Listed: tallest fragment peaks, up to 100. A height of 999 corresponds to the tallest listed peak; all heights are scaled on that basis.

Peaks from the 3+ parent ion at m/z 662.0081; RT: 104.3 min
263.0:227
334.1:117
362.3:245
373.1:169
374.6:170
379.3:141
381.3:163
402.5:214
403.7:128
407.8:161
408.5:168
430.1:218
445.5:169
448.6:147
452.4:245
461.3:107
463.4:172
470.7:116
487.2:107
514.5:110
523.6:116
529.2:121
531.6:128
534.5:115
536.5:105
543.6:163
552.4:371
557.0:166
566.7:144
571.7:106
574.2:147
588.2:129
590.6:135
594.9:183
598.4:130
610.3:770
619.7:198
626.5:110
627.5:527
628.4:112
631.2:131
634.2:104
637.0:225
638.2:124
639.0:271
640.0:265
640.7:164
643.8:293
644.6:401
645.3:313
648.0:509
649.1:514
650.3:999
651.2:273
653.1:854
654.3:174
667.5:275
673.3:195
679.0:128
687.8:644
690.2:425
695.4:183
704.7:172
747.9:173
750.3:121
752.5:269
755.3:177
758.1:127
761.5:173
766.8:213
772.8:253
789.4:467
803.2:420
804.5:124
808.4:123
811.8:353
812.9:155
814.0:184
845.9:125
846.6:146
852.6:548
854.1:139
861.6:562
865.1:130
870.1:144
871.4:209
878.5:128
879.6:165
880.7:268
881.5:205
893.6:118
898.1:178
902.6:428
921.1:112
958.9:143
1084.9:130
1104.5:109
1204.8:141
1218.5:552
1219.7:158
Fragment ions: y5 (610.3), y11^2+ (598.4), y12^2+ (648.0), y14^2+ (761.5), y15^2+ (811.8), y16^2+ (861.6), b2 (263.0), b6 (690.2), b7 (789.4), b10^2+ (552.4), b11 (1218.5), b13^2+ (687.8), b16^2+ (845.9), b17^2+ (902.6), b6-NH3 (673.3), a3 or y6^2+ (334.1), b12-H2O^2+ or y6-NH3 (650.3), b11 iso1 (1219.7)
Suggested sequence: DFVTNLVNSLDVGSDNIR[Label:13C(6)]
ID confidence: 99%
Precursor mass error: +1.0 ppm
Intensity explained: 31%
Source protein: Collagen alpha-3(VI) chain (Col6a3, E9PWQ3)

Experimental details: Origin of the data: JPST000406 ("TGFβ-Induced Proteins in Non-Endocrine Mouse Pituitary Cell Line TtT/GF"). Taxon: Mus musculus. Experimental condition: strain: TtT/GF; material: cultured cells; silac mix: vehicle (light) and TGFβ (heavy); fraction: fraction 1. Proteolysis was carried out with trypsin. Instrument: LTQ Orbitrap. Fragment m/z values are accurate only to about 0.5.